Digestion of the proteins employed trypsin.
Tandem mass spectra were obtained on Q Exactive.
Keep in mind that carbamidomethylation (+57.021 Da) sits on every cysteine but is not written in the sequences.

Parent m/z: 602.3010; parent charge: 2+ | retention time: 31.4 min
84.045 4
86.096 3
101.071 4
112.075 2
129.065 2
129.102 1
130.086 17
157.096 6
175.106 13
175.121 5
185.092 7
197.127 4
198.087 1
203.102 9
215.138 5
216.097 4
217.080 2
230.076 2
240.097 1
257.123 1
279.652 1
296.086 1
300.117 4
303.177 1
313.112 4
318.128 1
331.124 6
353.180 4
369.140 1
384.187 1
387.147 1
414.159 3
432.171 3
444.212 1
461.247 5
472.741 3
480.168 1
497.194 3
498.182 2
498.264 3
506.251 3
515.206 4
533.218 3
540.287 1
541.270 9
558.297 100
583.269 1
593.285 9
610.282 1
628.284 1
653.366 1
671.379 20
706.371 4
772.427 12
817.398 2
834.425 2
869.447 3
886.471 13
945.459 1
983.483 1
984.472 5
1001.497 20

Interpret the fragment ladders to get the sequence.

The precursor appears at m/z 602.3010 with charge 2+; its neutral mass is 1202.587 Da.

The y-ion series, read from the C-terminus, with a start of 19.018 (water plus a proton):
y1 175.121: +156.103 = R
y2 303.177: +128.056 = Q
y4 461.247: +158.070 = a mass that would fit A + S, or G + T
y5 558.297: +97.050 = P
y6 671.379: +113.082 = L/I
y7 772.427: +101.048 = T
y8 886.471: +114.044 = N
y9 1001.497: +115.026 = D
Last y -> MH+ (whole peptide): 202.10 = possibly T + T

b ions in order from the N-terminus, measured from a proton (1.007):
b2 203.102: +202.095 = a mass that would fit A + M, or T + T
b3 318.128: +115.026 = D
b4 432.171: +114.043 = N
b5 533.218: +101.047 = T

That gives {202.095}DNTLP{158.070}QR; these steps do not settle the rest. Leu and Ile weigh the same, so both are written L.

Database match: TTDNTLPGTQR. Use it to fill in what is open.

TT accounts for the 202.095 gap (calc. 202.095).
GT accounts for the 158.070 gap (calc. 158.069).
Calculated mass 1202.589 Da; observed 1202.587 Da.

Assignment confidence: confident, 99%
What each peak is: 84.05 [immonium Q-NH3], 86.10 [immonium L/I], 101.07 [immonium Q], 175.11 [a2], 175.12 [y1], 185.09 [b2-H2O], 197.13 [int TL-H2O], 198.09 [int NT-H2O], 203.10 [b2], 215.14 [int TL], 216.10 [int NT], 217.08 [int TD], 230.08 [int DN], 279.65 [y5++], 300.12 [b3-H2O], 303.18 [y2], 313.11 [int TDN-H2O], 318.13 [b3], 331.12 [int TDN], 384.19 [int PGTQ], 414.16 [b4-H2O], 432.17 [b4], 461.25 [y4], 515.21 [b5-H2O], 533.22 [b5], 540.29 [y5-H2O], 541.27 [y5-NH3], 558.30 [y5], 653.37 [y6-H2O], 671.38 [y6], 772.43 [y7], 869.45 [y8-NH3], 886.47 [y8], 983.48 [y9-H2O], 984.47 [y9-NH3], 1001.50 [y9]